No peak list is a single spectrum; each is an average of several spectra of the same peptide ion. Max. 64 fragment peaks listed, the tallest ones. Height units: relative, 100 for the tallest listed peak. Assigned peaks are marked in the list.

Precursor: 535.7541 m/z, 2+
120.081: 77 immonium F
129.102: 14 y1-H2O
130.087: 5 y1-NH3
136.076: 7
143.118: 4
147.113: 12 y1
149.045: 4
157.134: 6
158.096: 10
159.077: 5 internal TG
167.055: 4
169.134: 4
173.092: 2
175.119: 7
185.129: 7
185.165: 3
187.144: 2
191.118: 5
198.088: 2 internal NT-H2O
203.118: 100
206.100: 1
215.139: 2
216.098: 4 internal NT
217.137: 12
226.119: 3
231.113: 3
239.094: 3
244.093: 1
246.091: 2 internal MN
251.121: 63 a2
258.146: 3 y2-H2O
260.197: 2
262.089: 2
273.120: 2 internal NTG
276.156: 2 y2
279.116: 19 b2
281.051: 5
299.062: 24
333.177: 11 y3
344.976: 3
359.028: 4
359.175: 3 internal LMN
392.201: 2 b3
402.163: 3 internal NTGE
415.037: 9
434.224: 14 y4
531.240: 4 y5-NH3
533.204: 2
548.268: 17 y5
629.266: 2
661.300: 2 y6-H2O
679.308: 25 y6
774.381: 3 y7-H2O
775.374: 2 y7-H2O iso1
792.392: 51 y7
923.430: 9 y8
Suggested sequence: FMLMNTGEK
How sure: very high, 99%
Modified residues: none
Chemical formula: C46H75N11O14S2
Calculated mass: 1069.4936 Da
Share of listed intensity explained: 59%
Bonds covered: 8 of 8
Organism: Escherichia coli
Order not shown by the fragments: none

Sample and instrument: The sample was prepared from Escherichia coli. The spectra were recorded with HCD fragmentation.